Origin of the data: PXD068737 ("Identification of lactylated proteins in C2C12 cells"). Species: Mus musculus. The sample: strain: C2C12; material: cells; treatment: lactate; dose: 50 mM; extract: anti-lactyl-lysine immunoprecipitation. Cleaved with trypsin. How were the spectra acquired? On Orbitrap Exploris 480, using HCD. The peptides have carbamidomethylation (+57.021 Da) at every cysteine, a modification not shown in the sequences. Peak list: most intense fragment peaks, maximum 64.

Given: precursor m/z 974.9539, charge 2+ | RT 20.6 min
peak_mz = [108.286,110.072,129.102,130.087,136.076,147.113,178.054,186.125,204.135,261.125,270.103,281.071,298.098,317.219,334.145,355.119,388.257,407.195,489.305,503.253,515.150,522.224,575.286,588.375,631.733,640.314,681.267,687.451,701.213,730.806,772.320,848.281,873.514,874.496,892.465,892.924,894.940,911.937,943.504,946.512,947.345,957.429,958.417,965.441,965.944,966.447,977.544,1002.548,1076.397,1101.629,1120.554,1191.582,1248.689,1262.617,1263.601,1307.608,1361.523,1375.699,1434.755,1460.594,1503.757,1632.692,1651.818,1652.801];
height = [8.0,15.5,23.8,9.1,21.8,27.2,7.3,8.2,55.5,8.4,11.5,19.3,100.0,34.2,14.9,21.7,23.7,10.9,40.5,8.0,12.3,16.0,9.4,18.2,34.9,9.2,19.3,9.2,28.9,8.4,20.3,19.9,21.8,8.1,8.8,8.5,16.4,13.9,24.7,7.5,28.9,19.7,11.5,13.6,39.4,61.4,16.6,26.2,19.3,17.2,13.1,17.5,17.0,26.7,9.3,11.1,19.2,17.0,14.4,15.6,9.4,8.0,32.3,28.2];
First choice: CHGCGEFVEGEVVTALGK
Assignment confidence: very high
Molecular formula: C82H129N23O28S2; Precursor error: +5.8 ppm; Intensity explained: 69%; Neutral mass: 1947.893 Da; Stretches of unproven order: G5-E6, G10-E11
Assigned peaks: 110.072 -> H immonium, 129.102 -> y1-H2O, 130.087 -> y1-NH3, 147.113 -> y1, 186.125 -> y2-H2O, 204.135 -> y2, 270.103 -> a2, 298.098 -> b2, 317.219 -> y3, 355.119 -> b3, 388.257 -> y4, 489.305 -> y5, 515.150 -> b4, 588.375 -> y6, 631.733 -> b11++, 681.267 -> b12++, 687.451 -> y7, 701.213 -> b6, 730.806 -> b13++, 772.320 -> b14-H2O++, 848.281 -> b7, 873.514 -> y9, 894.940 -> y17++, 947.345 -> b8, 965.944 -> p-H2O++, 966.447 -> p-NH3++, 1002.548 -> y10, 1076.397 -> b9, 1101.629 -> y11, 1248.689 -> y12, 1361.523 -> b12, 1434.755 -> y14, 1460.594 -> b13, 1632.692 -> b15, 1651.818 -> y16